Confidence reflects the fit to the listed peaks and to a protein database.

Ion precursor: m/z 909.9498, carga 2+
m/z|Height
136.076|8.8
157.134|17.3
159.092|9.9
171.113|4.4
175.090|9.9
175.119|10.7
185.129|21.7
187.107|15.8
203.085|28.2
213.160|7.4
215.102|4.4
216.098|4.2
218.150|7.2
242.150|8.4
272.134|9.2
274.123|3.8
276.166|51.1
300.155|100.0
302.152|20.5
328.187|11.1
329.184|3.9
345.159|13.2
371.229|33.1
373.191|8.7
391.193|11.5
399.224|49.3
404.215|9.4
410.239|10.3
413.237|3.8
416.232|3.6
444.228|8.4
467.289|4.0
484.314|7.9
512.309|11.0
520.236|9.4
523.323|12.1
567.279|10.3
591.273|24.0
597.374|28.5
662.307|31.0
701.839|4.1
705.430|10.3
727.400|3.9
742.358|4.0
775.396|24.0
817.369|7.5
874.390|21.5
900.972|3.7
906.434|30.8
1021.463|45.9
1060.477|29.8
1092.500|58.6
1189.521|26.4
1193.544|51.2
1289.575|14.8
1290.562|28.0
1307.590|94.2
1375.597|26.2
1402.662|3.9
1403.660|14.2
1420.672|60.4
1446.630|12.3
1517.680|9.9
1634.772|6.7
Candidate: ALDVLNTADMLAAEDTR
Assignment confidence: 0.99
Runners-up: none close
Modifications: none
Theoretical neutral mass: 1817.8829 Da
Mass error: +1.2 ppm
Bonds covered: 15 of 16
Taxon: Paracoccus denitrificans
Measured neutral mass: 1817.885 Da
Residues whose order the peaks leave open: A1-L2
Peak identities:
m/z 157.134: a2
m/z 175.119: y1
m/z 185.129: b2
m/z 187.107: DV-CO internal
m/z 213.160: VL internal
m/z 215.102: DV internal
m/z 216.098: NT internal
m/z 276.166: y2
m/z 300.155: b3
m/z 328.187: LDV internal
m/z 329.184: LNT internal
m/z 371.229: a4
m/z 391.193: y3
m/z 399.224: b4
m/z 484.314: a5
m/z 512.309: b5
m/z 520.236: y4
m/z 591.273: y5
m/z 662.307: y6
m/z 701.839: y13-H2O^2
m/z 727.400: b7
m/z 775.396: y7
m/z 906.434: y8
m/z 1021.463: y9
m/z 1092.500: y10
m/z 1193.544: y11
m/z 1289.575: y12-H2O
m/z 1290.562: y12-NH3
m/z 1307.590: y12
m/z 1402.662: y13-H2O
m/z 1420.672: y13
m/z 1634.772: y15

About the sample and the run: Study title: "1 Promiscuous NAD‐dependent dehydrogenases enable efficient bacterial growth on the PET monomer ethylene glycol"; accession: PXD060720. Sample organism: Paracoccus denitrificans SD1. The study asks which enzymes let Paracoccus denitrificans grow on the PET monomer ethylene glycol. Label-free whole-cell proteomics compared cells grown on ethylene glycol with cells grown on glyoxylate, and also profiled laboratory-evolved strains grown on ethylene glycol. Sample conditions: material: cells. The peptides come from proteins digested with trypsin. The instrument was Orbitrap Exploris 480, and the fragmentation method was HCD.